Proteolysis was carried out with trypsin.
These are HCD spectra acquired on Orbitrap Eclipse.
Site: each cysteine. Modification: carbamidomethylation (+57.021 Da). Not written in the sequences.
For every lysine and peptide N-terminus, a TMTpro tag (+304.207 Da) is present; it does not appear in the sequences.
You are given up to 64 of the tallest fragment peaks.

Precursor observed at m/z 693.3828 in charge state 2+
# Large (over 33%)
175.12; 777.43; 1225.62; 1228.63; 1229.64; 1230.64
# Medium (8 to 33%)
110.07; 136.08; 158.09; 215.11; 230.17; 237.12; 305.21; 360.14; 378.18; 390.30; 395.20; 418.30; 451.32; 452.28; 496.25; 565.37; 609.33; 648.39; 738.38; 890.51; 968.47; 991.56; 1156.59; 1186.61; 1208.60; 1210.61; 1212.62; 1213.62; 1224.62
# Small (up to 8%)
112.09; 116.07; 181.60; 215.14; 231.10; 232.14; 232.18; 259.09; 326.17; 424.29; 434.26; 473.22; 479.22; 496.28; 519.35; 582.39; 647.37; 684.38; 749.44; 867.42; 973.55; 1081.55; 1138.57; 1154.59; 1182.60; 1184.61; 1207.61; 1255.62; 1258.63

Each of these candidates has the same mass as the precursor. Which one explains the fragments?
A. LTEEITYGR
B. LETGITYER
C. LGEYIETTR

Select A (LTEEITYGR).

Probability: 99%
Fragment matches: {"immonium R-NH3": 112.09, "immonium Y": 136.08, "y_1-NH3": 158.09, "y_1": 175.12, "y_2-NH3": 215.11, "y_2": 232.14, "tag ion": 305.21, "int. TEE": 360.14, "y_3-NH3": 378.18, "a_1": 390.30, "y_3": 395.20, "b_1": 418.30, "int. TEEI": 473.22, "y_4-NH3": 479.22, "y_4": 496.25, "b_2": 519.35, "y_5": 609.33, "b_3": 648.39, "parent-H2O++": 684.38, "y_6": 738.38, "a_4": 749.44, "b_4": 777.43, "y_7": 867.42, "b_5": 890.51, "y_8": 968.47, "b_6-H2O": 973.55, "b_6": 991.56}